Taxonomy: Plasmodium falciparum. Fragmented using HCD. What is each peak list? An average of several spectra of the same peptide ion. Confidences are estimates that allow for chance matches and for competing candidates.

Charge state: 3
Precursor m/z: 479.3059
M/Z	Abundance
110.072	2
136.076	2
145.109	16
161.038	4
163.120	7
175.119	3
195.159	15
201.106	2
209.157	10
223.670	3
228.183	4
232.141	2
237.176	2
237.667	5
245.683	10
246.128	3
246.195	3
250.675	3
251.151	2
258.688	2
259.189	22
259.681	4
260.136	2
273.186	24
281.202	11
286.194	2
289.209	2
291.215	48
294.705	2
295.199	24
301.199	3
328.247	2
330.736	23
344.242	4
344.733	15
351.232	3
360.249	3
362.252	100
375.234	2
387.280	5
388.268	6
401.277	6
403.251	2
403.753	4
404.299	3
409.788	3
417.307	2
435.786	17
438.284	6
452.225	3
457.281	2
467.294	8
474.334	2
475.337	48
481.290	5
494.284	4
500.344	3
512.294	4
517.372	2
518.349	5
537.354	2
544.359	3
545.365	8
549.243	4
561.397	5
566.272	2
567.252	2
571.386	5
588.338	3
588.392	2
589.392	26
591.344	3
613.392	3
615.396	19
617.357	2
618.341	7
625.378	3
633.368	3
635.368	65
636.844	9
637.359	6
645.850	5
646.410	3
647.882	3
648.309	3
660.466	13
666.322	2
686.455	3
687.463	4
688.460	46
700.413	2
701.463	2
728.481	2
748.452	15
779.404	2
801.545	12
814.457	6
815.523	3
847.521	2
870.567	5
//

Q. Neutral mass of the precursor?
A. 1434.896 Da, from (m/z − 1.00728) × 3.

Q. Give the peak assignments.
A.
291.215 → y1 +K(+144.10)
362.252 → y2 +A
475.337 → y3 +I
635.368 → y4 +C(+57.02)
748.452 → y5 +I
847.521 → y6 +V
417.307 → b1 +(+144.10)-K(+144.10)
209.157 → b1 2+
259.681 → b2 2+ +T
589.392 → b3 +A
295.199 → b3 2+
688.460 → b4 +V
344.733 → b4 2+
801.545 → b5 +I
401.277 → b5 2+
481.290 → b6 2+ +C(+57.02)
344.242 → y2-H2O
617.357 → y4-H2O
618.341 → y4-NH3
500.344 → b2-H2O
250.675 → b2-H2O 2+
571.386 → b3-H2O
286.194 → b3-H2O 2+
561.397 → a3
660.466 → a4
145.109 → intact tag

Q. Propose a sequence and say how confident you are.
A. (+144.10)-K(+144.10)TAVIC(+57.02)IAK(+144.10)
Confidence: confident, 99%

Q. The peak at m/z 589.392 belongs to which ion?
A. m/z 589.392 is due to b3, that is, the first 3 residues (KTA), charge 1+.